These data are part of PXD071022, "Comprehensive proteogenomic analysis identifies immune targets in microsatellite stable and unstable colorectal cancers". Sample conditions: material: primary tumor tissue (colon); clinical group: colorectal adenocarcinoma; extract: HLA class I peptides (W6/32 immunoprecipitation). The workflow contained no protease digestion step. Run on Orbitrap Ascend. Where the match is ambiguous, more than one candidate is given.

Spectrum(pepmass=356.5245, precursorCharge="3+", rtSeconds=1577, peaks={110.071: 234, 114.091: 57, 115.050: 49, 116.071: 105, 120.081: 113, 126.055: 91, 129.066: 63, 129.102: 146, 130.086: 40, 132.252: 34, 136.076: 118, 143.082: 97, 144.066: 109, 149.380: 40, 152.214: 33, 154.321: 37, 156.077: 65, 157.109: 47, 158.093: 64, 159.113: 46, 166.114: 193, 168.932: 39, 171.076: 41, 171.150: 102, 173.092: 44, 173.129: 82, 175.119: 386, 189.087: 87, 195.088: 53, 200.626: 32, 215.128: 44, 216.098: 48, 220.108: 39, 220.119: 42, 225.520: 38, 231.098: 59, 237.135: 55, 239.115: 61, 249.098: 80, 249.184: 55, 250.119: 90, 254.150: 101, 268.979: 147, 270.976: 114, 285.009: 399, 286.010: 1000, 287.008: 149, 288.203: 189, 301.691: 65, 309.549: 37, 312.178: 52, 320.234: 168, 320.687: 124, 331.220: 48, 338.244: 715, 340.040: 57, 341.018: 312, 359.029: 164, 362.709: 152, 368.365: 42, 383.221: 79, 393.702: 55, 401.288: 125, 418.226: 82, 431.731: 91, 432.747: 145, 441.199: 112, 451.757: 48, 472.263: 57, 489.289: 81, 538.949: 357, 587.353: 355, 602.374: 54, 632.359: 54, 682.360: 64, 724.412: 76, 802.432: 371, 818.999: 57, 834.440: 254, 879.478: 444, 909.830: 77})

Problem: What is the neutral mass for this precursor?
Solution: 1066.552 Da = 3 × (m/z − 1.00728).

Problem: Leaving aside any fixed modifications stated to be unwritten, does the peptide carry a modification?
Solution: No, none to report.

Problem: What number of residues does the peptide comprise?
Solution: Residue count: 9.

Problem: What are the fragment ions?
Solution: y1 at 175.119, y2 at 331.220, y2²⁺ at 166.114, y4 at 489.289, y5 at 602.374, y5²⁺ at 301.691, y6²⁺ at 383.221, y7 at 879.478, b2 at 189.087, y1-H2O at 157.109, y1-NH3 at 158.093, y4-NH3 at 472.263, y7-NH3²⁺ at 431.731, b2-H2O at 171.076, imm. Y at 136.076

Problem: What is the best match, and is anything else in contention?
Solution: STNYLGTRR (confidence 0.99)

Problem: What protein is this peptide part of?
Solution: LETM1 domain-containing protein 1 (LETMD1, Q6P1Q0), residues 352 to 360.

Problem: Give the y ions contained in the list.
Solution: y1, y2, y4, y5, y6 and y7.

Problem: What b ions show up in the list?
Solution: b2.

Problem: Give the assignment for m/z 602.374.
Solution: Assignment for m/z 602.374: y5, i.e. the last 5 residues (LGTRR), charge 1+.